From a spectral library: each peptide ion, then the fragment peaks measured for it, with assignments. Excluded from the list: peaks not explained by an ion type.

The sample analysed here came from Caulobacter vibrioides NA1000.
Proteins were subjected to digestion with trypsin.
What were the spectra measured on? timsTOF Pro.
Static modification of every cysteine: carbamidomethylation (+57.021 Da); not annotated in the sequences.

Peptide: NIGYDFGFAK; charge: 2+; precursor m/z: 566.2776
285.154 3 b3
569.309 17 y5
684.333 11 y6
847.396 4 y7
904.417 100 y8
ID confidence: 99%